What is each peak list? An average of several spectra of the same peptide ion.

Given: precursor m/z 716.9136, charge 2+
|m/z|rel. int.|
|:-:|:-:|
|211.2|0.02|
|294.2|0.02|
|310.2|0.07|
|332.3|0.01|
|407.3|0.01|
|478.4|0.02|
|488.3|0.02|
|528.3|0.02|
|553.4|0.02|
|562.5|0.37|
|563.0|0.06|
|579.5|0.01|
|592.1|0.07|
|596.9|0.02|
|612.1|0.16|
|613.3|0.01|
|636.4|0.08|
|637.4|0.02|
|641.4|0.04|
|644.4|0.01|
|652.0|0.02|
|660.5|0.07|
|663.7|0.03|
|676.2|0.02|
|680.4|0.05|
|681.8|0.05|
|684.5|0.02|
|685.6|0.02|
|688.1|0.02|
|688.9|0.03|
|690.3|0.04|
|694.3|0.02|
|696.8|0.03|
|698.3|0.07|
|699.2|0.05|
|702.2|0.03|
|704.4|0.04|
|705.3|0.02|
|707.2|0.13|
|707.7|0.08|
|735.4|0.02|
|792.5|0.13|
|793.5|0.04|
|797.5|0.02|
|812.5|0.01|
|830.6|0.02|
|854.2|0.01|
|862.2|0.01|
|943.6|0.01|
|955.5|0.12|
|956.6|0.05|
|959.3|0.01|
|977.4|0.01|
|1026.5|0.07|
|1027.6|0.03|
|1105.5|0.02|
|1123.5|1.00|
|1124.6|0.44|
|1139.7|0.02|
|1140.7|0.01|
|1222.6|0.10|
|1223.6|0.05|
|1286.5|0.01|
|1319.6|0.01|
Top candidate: IPVPAYGVGTALFK
Posterior probability: 99%
Molecular formula: C70H109N15O17
Monoisotopic mass: 1431.8126 Da
Bonds covered: 7 of 13
From protein: NAD/NADP-dependent indole-3-acetaldehyde reductase (SPAC19G12.09, O13848)
Species: Schizosaccharomyces pombe
Residues whose order the peaks leave open: P4-Y6, G9-L12, F13-K14
Interpreted peaks: b(2) (211.2), b(3) (310.2), y(11)++ (562.5), y(12)++ (612.1), y(6) (636.4), y(6) isotope (637.4), b(6) (641.4), y(13)++ (660.5), b(7)-H2O (680.4), b(7) (698.3), precursor-H2O++ (707.7), y(7) (735.4), y(8) (792.5), y(8) isotope (793.5), y(9) or b(10) (955.5), y(11) (1123.5), y(11) isotope (1124.6), b(12) (1139.7), b(12) isotope (1140.7), y(12) (1222.6), y(12) isotope (1223.6)

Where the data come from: Sample origin: Schizosaccharomyces pombe. Ions fragmented via CID. Expect fragment mass errors of up to 0.5 m/z.